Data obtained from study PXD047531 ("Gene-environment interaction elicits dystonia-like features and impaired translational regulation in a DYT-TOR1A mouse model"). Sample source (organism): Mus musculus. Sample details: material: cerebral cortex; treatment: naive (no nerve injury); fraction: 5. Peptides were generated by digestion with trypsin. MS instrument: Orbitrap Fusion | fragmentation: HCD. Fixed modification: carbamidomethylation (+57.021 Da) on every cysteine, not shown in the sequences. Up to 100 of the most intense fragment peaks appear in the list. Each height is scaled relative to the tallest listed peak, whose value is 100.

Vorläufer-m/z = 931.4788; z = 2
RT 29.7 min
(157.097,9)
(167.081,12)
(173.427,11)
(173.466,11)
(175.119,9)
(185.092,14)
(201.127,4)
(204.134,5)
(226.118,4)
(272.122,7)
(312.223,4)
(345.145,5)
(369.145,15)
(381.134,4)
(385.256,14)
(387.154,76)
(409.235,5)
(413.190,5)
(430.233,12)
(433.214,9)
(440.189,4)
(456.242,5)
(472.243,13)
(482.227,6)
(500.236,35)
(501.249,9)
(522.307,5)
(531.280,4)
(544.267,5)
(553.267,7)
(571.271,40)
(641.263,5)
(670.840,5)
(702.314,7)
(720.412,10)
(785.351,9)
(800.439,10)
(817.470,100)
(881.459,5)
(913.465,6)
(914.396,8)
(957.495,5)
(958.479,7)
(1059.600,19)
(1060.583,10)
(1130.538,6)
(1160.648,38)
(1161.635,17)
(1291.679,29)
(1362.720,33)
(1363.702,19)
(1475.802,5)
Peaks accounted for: 817.470 y7; 387.154 b4; 571.271 b6; 1160.648 y10; 500.236 b5; 1362.720 y12; 1291.679 y11; 1059.600 y9; 369.145 b4-18; 385.256 y3; 185.092 b2; 472.243 a5; 167.081 b2-18; 720.412 y6; 800.439 y7-17; 175.119 y1; 157.097 a2; 785.351 b8-18; 914.396 b9-18; 272.122 b3; 553.267 b6-18; 702.314 b7; 482.227 b5-18; 1475.802 y13; 522.307 y4
Match: [Acetyl]-AASDIAMTELPPTHPIR
Conf.: 0.85
Modifications: acetylation on the N-terminus
Molecular formula: C81H132N22O26S
Mass error: +1.4 ppm
Intensity explained: 73%
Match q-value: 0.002
Organism: Mus musculus
Order not shown by the fragments: A1-A2, E9-L10, P12-T13, P15-I16